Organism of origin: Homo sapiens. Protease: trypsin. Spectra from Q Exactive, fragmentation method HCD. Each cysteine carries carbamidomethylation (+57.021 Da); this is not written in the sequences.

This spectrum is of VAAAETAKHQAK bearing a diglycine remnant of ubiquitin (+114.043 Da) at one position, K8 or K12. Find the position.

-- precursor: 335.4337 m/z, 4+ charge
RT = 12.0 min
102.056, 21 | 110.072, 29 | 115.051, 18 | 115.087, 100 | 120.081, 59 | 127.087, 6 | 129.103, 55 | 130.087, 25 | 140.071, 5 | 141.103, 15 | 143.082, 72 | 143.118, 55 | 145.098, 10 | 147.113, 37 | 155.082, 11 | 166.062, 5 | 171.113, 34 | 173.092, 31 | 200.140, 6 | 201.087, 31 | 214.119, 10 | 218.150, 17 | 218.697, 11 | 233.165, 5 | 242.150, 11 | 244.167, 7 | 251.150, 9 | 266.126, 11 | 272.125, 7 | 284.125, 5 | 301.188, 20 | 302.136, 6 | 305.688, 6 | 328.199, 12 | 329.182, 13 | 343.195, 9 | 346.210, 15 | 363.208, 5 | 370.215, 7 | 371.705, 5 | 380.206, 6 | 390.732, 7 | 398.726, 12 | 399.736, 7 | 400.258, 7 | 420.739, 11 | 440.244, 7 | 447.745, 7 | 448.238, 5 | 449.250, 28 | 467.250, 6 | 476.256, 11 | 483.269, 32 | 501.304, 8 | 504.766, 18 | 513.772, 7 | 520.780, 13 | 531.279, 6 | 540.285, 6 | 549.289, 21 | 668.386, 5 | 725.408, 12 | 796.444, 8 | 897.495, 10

With the modification on K8 there is a fit to y1 at 147.113, y2 at 218.150 and y4 at 483.269; with it on K12 there is not. The site of modification is K8; the peptide is VAAAETAK[GG]HQAK.

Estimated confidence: almost certain, 99%
Ions assigned:
y1: 147.113
y2: 218.150
y3: 346.210
y4: 483.269
y5: 725.408
y5^2: 363.208
y6: 796.444
y6^2: 398.726
y7: 897.495
y7^2: 449.250
y8^2: 513.772
y9^2: 549.289
b2: 171.113
b3: 242.150
y1-H2O: 129.103
y1-NH3: 130.087
y2-H2O: 200.140
y3-H2O: 328.199
y3-NH3: 329.182
y7-H2O^2: 440.244
y8-H2O^2: 504.766
y9-H2O^2: 540.285
a2: 143.118
AAA internal: 214.119
AAE internal: 272.125
AET-H2O internal: 284.125
AET internal: 302.136
E immonium: 102.056
H immonium: 110.072